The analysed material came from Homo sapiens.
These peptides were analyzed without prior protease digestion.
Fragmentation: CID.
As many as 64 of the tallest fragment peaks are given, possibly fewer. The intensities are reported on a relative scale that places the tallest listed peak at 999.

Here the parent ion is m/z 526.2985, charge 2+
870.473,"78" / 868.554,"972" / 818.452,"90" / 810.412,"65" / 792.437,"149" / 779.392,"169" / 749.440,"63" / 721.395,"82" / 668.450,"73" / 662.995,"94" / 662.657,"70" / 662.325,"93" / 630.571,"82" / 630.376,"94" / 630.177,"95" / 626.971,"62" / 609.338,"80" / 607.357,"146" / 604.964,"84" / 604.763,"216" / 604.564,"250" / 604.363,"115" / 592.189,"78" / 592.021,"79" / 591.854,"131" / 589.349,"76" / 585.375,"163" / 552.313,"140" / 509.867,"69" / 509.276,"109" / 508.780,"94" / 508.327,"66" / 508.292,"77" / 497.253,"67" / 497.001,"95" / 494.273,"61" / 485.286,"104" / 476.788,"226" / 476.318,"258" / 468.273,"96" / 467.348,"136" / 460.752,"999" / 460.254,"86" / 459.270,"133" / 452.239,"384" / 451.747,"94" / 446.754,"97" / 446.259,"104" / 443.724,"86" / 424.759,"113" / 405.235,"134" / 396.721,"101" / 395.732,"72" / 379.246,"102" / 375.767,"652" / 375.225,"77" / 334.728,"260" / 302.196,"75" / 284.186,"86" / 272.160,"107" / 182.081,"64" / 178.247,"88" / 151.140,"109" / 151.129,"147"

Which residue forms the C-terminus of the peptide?
L/I = leucine or isoleucine.

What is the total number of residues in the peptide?
The peptide is 9 residues long.

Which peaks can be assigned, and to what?
379.246  b(3)
396.721  b(7)^2+
451.747  b(8)-H2O^2+
452.239  b(8)-NH3^2+
460.752  b(8)^2+
494.273  b(4)
589.349  b(5)-H2O
607.357  b(5)
721.395  b(6)
792.437  b(7)
810.412  y(7)

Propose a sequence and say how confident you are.
KLHDINAQL (0.99)

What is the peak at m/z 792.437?
m/z 792.437 = b(7); the first 7 residues (KLHDINA), charge 1+.

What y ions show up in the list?
y7.

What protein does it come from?
AP-1 complex subunit beta-1 (AP1B1, Q10567), residues 147 to 155.

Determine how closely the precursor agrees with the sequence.
Since the calculated m/z is 526.2984, the error works out to +0.2 ppm.